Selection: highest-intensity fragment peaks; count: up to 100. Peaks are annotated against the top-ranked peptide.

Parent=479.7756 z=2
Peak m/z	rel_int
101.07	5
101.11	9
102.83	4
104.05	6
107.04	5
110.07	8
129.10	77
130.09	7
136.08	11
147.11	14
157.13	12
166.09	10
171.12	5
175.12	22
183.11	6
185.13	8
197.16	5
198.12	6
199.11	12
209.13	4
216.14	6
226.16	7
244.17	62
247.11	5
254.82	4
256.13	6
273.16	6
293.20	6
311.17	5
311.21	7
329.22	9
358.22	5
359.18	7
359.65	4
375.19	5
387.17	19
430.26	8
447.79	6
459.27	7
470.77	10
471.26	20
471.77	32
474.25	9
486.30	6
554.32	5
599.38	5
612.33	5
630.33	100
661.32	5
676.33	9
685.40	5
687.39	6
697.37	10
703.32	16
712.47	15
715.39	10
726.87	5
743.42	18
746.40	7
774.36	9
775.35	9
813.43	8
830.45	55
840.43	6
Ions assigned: 147.11 [y1] | 244.17 [y2] | 630.33 [y6] | 743.42 [y7] | 830.45 [y8] | 216.14 [b2] | 329.22 [b3] | 715.39 [b7] | 129.10 [y1-18] | 130.09 [y1-17] | 226.16 [y2-18] | 813.43 [y8-17] | 198.12 [b2-18] | 199.11 [b2-17] | 311.21 [b3-18] | 697.37 [b7-18] | 101.11 [a1] | 687.39 [a7] | 470.77 [precursor-18(2+)] | 471.26 [precursor-17(2+)] | 256.13 [int(PTG)] | 387.17 [int(PTGM)] | 104.05 [M immonium]
Potential peptides:
1. KSIPTGMPK	secure
PTMs: none; Error: +5.1 ppm; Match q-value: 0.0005; Protein: CobQ/CobB/MinD/ParA nucleotide binding domain protein (DEACI_0223, A0A8S0X144); Location: 69-77; Taxon: Acididesulfobacillus acetoxydans

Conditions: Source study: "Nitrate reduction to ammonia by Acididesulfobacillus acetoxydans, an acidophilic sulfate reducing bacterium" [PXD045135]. The specimen is from Acididesulfobacillus acetoxydans. The sample: strain: DSM 29876; material: cells; medium: anoxic basal medium with glycerol and yeast extract; time: mid-exponential phase; treatment: nitrate as electron acceptor (20 mM nitrate). The digestion used trypsin. Instrument used: Orbitrap Exploris 480. Fragmentation used: HCD.